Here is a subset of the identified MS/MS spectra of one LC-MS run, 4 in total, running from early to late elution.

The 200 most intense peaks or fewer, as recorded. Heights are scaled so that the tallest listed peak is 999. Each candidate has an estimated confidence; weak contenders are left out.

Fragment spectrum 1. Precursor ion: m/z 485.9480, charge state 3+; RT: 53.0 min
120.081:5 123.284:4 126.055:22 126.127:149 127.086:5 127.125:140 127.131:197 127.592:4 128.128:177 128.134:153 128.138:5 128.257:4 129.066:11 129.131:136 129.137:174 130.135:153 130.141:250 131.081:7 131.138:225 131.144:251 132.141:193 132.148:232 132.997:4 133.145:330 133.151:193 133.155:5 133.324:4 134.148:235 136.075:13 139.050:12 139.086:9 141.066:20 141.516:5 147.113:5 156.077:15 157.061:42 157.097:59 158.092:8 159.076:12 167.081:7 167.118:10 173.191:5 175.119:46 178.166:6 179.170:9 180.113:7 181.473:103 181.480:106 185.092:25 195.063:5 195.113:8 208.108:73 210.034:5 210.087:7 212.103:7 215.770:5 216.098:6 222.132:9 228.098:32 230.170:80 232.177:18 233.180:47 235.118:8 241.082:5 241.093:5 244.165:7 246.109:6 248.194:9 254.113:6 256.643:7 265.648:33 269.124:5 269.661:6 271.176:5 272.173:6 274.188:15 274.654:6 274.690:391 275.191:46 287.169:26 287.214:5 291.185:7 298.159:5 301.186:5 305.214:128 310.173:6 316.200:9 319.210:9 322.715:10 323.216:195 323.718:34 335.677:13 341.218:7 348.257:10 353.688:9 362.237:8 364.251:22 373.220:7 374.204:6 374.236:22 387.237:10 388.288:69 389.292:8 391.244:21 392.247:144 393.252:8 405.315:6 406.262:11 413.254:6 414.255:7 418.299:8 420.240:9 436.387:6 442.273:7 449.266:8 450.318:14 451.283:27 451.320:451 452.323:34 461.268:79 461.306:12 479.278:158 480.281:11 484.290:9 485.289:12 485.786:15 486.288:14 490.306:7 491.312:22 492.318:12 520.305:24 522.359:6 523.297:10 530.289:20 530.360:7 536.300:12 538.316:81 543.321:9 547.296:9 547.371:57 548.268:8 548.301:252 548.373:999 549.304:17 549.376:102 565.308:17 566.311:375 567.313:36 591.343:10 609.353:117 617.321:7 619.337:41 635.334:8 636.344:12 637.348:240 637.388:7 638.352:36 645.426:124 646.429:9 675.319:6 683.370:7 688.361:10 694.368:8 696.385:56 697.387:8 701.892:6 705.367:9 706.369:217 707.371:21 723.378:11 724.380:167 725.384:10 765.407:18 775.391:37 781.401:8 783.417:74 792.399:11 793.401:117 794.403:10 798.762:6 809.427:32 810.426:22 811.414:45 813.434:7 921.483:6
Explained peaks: 451.320 y1 +K[TMTpro], 548.373 y2 +P, 274.690 y2^2, 645.426 y3 +P, 323.216 y3^2, 392.247 b1 +[TMTpro]-S, 479.278 b2 +S, 566.311 b3 +S, 637.348 b4 +A, 724.380 b5 +S, 811.414 b6 +S, 530.360 y2-18, 461.268 b2-18, 548.301 b3-18, 619.337 b4-18, 706.369 b5-18, 793.401 b6-18, 364.251 a1, 451.283 a2, 538.316 a3, 609.353 a4, 696.385 a5, 783.417 a6, 131.081 internal-SA-28, 141.066 internal-SA-18, 157.097 internal-SP-28, 159.076 internal-SA, 167.081 internal-SP-18, 167.118 internal-PP-28, 185.092 internal-SP, 195.113 internal-PP, 228.098 internal-SSA-18, 246.109 internal-SSA, 305.214 cleaved tag, 126.127 reporter ion, 127.125 reporter ion, 127.131 reporter ion, 128.128 reporter ion, 128.134 reporter ion, 128.138 reporter ion, 129.131 reporter ion, 129.137 reporter ion, 130.135 reporter ion, 130.141 reporter ion, 131.138 reporter ion, 131.144 reporter ion, 132.141 reporter ion, 132.148 reporter ion, 133.145 reporter ion, 133.151 reporter ion, 133.155 reporter ion, 134.148 reporter ion, 275.191 y2^2 13C, 323.718 y3^2 13C, 393.252 b1 13C, 452.323 y1 13C, 480.281 b2 13C, 549.304 b3-18 13C, 549.376 y2 13C, 567.313 b3 13C, 638.352 b4 13C, 646.429 y3 13C, 697.387 a5 13C, 707.371 b5-18 13C, 725.384 b5 13C, 794.403 b6-18 13C
Rank 1: [TMTpro]-SSSASSPPK[TMTpro] - 99%
PTMs: a TMTpro tag on the N-terminus and a TMTpro tag on K9; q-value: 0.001; Neutral mass: 1454.822 Da

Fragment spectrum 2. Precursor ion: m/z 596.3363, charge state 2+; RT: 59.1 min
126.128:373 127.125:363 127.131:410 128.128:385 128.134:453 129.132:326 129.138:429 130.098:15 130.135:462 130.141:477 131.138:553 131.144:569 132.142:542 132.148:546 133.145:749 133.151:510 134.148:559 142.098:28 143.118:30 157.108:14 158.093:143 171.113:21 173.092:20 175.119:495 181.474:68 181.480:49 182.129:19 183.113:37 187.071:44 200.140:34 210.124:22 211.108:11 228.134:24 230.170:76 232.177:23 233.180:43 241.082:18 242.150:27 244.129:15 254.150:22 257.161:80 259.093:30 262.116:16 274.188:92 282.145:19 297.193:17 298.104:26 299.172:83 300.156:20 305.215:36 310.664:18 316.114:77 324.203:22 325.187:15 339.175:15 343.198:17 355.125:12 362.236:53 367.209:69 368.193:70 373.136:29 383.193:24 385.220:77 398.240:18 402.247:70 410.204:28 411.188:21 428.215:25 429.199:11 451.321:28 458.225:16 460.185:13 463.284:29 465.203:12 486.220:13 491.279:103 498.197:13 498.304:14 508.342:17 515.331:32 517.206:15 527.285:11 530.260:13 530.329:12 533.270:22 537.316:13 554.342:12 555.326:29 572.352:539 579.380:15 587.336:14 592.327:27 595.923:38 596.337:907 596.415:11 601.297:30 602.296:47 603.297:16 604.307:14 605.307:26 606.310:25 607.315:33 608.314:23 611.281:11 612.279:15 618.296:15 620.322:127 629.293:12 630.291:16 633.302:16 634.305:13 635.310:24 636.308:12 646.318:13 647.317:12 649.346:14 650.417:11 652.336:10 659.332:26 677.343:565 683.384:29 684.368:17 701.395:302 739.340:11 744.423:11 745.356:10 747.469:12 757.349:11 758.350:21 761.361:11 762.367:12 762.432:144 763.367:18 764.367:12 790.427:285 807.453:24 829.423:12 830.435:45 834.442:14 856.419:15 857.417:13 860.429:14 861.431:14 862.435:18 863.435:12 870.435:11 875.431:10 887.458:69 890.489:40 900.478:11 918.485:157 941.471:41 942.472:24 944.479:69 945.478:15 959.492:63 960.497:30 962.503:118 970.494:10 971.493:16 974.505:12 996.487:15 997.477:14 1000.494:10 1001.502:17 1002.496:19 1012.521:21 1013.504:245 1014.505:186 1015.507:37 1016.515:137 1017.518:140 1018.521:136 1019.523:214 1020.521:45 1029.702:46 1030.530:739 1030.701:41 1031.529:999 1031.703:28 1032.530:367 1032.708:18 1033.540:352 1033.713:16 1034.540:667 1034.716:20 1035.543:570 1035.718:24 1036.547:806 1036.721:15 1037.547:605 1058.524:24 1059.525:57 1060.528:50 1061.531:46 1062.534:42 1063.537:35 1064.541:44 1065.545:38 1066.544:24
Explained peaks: 175.119 y1 +R, 274.188 y2 +V, 402.247 y3 +Q, 515.331 y4 +I, 572.352 y5 +G, 701.395 y6 +E, 830.435 y7 +E, 362.236 b1 +[TMTpro]-G, 491.279 b2 +E, 620.322 b3 +E, 677.343 b4 +G, 790.427 b5 +I, 918.485 b6 +Q, 157.108 y1-18, 158.093 y1-17, 257.161 y2-17, 385.220 y3-17, 498.304 y4-17, 555.326 y5-17, 683.384 y6-18, 684.368 y6-17, 659.332 b4-18, 900.478 b6-18, 463.284 a2, 592.327 a3, 649.346 a4, 762.432 a5, 890.489 a6, 587.336 prec-18^2, 596.337 prec^2, 282.145 internal-EGI-18, 298.104 internal-EEG-18, 299.172 internal-GIQ, 300.156 internal-EGI, 316.114 internal-EEG, 398.240 internal-GIQV, 428.215 internal-EGIQ, 429.199 internal-EEGI, 305.215 cleaved tag, 126.128 reporter ion, 127.125 reporter ion, 127.131 reporter ion, 128.128 reporter ion, 128.134 reporter ion, 129.132 reporter ion, 129.138 reporter ion, 130.135 reporter ion, 130.141 reporter ion, 131.138 reporter ion, 131.144 reporter ion, 132.142 reporter ion, 132.148 reporter ion, 133.145 reporter ion, 133.151 reporter ion, 134.148 reporter ion
Rank 1: [TMTpro]-GEEGIQVR - 99%
PTMs: a TMTpro tag on the N-terminus; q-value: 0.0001; Neutral mass: 1190.658 Da

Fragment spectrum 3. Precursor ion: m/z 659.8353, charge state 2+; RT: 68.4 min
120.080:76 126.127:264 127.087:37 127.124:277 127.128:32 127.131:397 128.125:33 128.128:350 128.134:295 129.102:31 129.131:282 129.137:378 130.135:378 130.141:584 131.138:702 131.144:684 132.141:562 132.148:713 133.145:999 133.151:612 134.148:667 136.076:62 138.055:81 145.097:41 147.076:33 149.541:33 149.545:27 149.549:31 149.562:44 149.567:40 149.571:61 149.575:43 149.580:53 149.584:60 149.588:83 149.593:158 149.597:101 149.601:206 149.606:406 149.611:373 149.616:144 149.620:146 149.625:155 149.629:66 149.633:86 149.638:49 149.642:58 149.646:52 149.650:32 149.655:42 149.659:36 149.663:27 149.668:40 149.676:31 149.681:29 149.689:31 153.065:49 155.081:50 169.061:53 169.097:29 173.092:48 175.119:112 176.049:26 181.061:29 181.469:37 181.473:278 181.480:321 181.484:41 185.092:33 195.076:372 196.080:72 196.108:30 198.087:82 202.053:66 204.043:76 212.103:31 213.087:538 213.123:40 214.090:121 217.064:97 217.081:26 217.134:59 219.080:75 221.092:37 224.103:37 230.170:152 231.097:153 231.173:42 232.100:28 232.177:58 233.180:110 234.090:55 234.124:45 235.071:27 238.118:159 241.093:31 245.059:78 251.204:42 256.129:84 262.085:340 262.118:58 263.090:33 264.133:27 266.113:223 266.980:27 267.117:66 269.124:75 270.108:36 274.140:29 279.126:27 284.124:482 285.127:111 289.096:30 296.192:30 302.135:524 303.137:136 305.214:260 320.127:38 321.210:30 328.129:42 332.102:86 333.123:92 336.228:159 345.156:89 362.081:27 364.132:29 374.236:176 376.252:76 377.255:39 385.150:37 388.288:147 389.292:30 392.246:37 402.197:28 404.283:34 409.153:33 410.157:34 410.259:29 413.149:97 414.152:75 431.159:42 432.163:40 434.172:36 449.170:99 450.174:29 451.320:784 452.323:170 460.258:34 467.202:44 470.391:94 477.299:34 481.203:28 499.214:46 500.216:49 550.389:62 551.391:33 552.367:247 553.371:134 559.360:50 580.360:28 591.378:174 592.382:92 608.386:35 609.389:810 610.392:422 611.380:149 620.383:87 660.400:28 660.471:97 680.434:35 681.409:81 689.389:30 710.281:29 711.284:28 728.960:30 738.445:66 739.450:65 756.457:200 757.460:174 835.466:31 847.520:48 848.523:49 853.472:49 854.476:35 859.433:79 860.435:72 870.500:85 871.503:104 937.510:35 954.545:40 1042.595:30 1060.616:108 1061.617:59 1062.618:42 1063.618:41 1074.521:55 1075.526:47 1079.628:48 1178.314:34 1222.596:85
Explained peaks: 451.320 y1 +K[TMTpro], 552.367 y2 +T, 609.389 y3 +G, 756.457 y4 +F, 870.500 y5 +N, 231.097 b2 +[Acetyl]-ST, 302.135 b3 +A, 449.170 b4 +M[Oxidation], 710.281 b6 +NF, 591.378 y3-18, 738.445 y4-18, 853.472 y5-17, 213.087 b2-18, 284.124 b3-18, 431.159 b4-18, 499.214 b5-64, 274.140 a3, 320.127 internal-TAM[Oxidation], 333.123 internal-AM[Oxidation]N, 409.153 internal-M[Oxidation]NF, 434.172 internal-TAM[Oxidation]N, 120.080 imm F, 305.214 cleaved tag, 126.127 reporter ion, 127.124 reporter ion, 127.128 reporter ion, 127.131 reporter ion, 128.125 reporter ion, 128.128 reporter ion, 128.134 reporter ion, 129.131 reporter ion, 129.137 reporter ion, 130.135 reporter ion, 130.141 reporter ion, 131.138 reporter ion, 131.144 reporter ion, 132.141 reporter ion, 132.148 reporter ion, 133.145 reporter ion, 133.151 reporter ion, 134.148 reporter ion, 214.090 b2-18 13C, 232.100 b2 13C, 285.127 b3-18 13C, 303.137 b3 13C, 450.174 b4 13C, 452.323 y1 13C, 553.371 y2 13C, 592.382 y3-18 13C, 610.392 y3 13C, 757.460 y4 13C, 854.476 y5-17 13C
Rank 1: [Acetyl]-STAM[Oxidation]NFGTK[TMTpro] - 99%
PTMs: acetylation on the N-terminus, oxidation on M4 and a TMTpro tag on K9; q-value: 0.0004; Neutral mass: 1317.656 Da

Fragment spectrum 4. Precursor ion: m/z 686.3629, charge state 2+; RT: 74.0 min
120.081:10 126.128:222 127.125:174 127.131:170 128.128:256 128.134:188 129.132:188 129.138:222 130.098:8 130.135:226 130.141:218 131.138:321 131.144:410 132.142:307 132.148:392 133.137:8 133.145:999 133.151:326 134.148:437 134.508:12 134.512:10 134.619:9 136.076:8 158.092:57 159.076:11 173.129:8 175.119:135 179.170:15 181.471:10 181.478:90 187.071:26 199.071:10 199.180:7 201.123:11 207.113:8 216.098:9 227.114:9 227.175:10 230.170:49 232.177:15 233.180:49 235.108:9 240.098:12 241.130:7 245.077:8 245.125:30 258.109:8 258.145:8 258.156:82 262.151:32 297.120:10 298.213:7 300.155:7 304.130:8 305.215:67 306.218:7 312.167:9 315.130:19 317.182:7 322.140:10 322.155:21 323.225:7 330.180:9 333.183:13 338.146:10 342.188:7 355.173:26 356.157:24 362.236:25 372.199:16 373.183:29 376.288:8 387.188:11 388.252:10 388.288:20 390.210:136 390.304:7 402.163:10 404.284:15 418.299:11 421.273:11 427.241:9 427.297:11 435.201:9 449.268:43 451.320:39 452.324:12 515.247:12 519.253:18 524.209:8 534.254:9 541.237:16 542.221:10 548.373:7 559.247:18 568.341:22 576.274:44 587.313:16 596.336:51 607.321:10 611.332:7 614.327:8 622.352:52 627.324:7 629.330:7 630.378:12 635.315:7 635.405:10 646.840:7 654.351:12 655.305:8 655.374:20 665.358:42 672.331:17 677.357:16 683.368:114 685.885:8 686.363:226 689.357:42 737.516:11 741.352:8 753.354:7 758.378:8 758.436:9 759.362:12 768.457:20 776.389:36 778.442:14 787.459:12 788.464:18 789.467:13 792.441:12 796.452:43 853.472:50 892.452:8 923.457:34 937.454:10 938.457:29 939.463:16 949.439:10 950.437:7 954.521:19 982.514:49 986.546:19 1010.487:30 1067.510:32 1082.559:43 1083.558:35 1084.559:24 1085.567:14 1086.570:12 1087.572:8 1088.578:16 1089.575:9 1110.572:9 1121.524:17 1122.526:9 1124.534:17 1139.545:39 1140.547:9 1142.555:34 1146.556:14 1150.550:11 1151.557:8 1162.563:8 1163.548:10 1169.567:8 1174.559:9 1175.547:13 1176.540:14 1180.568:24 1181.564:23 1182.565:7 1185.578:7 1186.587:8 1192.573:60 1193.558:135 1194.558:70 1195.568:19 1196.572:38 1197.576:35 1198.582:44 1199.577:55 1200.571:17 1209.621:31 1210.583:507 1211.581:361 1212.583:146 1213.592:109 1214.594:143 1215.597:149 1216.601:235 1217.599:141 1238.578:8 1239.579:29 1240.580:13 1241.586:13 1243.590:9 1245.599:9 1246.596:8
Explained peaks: 175.119 y1 +R, 262.151 y2 +S, 390.210 y3 +Q, 519.253 y4 +E, 576.274 y5 +G, 689.357 y6 +L, 776.389 y7 +S, 923.457 y8 +F, 1010.487 y9 +S, 362.236 b1 +[TMTpro]-G, 449.268 b2 +S, 596.336 b3 +F, 683.368 b4 +S, 796.452 b5 +L, 853.472 b6 +G, 982.514 b7 +E, 1110.572 b8 +Q, 158.092 y1-17, 245.125 y2-17, 372.199 y3-18, 373.183 y3-17, 559.247 y5-17, 672.331 y6-17, 758.378 y7-18, 759.362 y7-17, 665.358 b4-18, 778.442 b5-18, 421.273 a2, 568.341 a3, 655.374 a4, 768.457 a5, 954.521 a7, 677.357 prec-18^2, 686.363 prec^2, 258.145 internal-SLG, 297.120 internal-GEQ-18, 300.155 internal-LGE, 304.130 internal-SFS-18, 315.130 internal-GEQ, 322.140 internal-SFS, 387.188 internal-SLGE, 402.163 internal-GEQS, 120.081 imm F, 305.215 cleaved tag, 126.128 reporter ion, 127.125 reporter ion, 127.131 reporter ion, 128.128 reporter ion, 128.134 reporter ion, 129.132 reporter ion, 129.138 reporter ion, 130.135 reporter ion, 130.141 reporter ion, 131.138 reporter ion, 131.144 reporter ion, 132.142 reporter ion, 132.148 reporter ion, 133.137 reporter ion, 133.145 reporter ion, 133.151 reporter ion, 134.148 reporter ion, 306.218 cleaved tag 13C
Rank 1: [TMTpro]-GSFSLGEQSR - 99%
PTMs: a TMTpro tag on the N-terminus; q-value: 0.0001; Neutral mass: 1370.711 Da

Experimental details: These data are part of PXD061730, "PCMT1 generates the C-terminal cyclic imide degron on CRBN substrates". Organisms in this study: Homo sapiens and Mus musculus. Sample conditions: run type: fraction series; material: hippocampus; tmt channels: wild type and Crbn knockout mice (4 each); fraction: 7. Proteolysis was carried out with trypsin. MS instrument: Orbitrap Eclipse | fragmentation: HCD.